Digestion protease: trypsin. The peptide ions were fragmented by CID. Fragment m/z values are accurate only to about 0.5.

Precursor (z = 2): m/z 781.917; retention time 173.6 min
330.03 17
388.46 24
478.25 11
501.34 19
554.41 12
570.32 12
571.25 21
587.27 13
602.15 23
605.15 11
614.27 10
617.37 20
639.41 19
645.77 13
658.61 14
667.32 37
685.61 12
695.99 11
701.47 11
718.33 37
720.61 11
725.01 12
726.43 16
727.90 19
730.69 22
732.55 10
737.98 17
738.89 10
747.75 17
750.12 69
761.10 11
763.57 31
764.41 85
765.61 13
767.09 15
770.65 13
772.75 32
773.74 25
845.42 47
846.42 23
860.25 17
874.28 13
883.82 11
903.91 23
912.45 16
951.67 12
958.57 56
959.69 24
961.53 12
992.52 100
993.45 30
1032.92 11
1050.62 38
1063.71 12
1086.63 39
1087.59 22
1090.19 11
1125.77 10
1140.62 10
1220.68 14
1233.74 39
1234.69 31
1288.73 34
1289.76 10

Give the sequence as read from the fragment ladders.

The precursor at m/z 781.917 with charge 2+ has a neutral mass of 1561.819 Da.

The y series is read from the C-terminus and starts from water plus a proton (19.018):
y 388.46: +369.44 = residues left unassigned
y 501.34: +112.88 = L/I
y 602.15: +100.81 = T
y 845.42: +243.27 = maybe D + K/Q, or E + N, or G + W, or R + S; order not shown
y 958.57: +113.15 = L/I
y 1086.63: +128.06 = K/Q
y 1233.74: +147.11 = F
Remainder from the last y ion to MH+: 329.09 = residues left unassigned

b ions in order from the N-terminus, measured from a proton (1.007):
b 330.03: +329.02 = residues left unassigned
b 605.15: +275.12 = maybe F + K/Q, or K/Q + M(+15.99); order not shown
b 718.33: +113.18 = L/I
b 961.53: +243.20 = maybe D + K/Q, or E + N, or G + W, or R + S; order not shown
b 1288.73: +327.20 = residues left unassigned
From the last b ion up to MH+ less water: 256.09 = tentatively K/Q + K/Q

Across the two ladders, b 1288.73 to the complement of y 388.46: 113.36 = L/I

Putting the steps together: [329.02 Da]F(K/Q)L[243.20 Da]TLL[256.09 Da]. This is not a full sequence. L is written for L/I.

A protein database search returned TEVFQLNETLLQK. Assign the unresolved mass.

329.02 = TEV (calculated 329.159)
243.20 = NE (calculated 243.086)
256.09 = QK (calculated 256.154)
The whole peptide comes to 1561.835 Da, against 1561.819 measured.

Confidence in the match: fairly high, 90%
Matched peaks: b(3) (330.03), y(3) (388.46), y(4) (501.34), b(5)-H2O (587.27), y(5) (602.15), b(5) (605.15), y(10)++ (617.37), y(11)++ (667.32), b(6) (718.33), p-H2O++ (772.75), y(7) (845.42), y(7) M+1 (846.42), y(8) (958.57), y(8) M+1 (959.69), b(8) (961.53), y(9) (1086.63), y(9) M+1 (1087.59), y(10) (1233.74), y(10) M+1 (1234.69), b(11) (1288.73), b(11) M+1 (1289.76)